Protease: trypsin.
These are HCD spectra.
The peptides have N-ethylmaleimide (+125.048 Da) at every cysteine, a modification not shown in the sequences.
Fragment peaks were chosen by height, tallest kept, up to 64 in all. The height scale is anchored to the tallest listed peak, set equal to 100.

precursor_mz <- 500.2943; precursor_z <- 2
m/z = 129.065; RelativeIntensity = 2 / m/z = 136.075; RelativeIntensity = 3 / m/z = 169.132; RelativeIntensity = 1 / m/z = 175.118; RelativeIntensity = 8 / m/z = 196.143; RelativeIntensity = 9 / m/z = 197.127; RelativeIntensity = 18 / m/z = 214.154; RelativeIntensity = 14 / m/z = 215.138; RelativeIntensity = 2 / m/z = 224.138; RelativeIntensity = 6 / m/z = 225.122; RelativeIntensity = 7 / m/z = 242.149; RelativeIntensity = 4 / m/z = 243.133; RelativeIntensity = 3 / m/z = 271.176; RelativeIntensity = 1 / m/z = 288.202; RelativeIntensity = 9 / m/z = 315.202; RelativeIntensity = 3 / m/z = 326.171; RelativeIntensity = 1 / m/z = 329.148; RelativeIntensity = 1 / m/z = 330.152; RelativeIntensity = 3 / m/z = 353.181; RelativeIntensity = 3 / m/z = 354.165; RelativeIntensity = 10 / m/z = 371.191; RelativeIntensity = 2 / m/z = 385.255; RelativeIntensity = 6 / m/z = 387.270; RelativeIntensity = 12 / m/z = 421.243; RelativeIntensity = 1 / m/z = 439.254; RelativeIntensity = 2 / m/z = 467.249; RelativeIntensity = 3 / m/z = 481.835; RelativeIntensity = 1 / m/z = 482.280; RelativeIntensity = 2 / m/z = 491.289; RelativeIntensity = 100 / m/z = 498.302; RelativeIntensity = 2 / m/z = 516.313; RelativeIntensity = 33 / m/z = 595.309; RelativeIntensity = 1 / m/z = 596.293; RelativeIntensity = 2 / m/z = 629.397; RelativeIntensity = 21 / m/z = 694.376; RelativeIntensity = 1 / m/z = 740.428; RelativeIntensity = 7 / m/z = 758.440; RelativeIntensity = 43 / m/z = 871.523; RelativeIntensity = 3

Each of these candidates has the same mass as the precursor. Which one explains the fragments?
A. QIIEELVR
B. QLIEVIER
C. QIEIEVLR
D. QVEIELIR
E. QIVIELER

The answer is C.

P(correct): 99%
Peak assignments: 175.118 y1, 214.154 a2, 215.138 internal IE-28, 224.138 b2-18, 225.122 b2-17, 242.149 b2, 243.133 internal IE, 271.176 y2-17, 288.202 y2, 315.202 y5^2, 353.181 b3-18, 354.165 b3-17, 371.191 b3, 387.270 y3, 467.249 b4-17, 491.289 precursor-18^2, 498.302 y4-18, 516.313 y4, 595.309 b5-18, 596.293 b5-17, 629.397 y5, 694.376 b6-18, 740.428 y6-18, 758.440 y6, 871.523 y7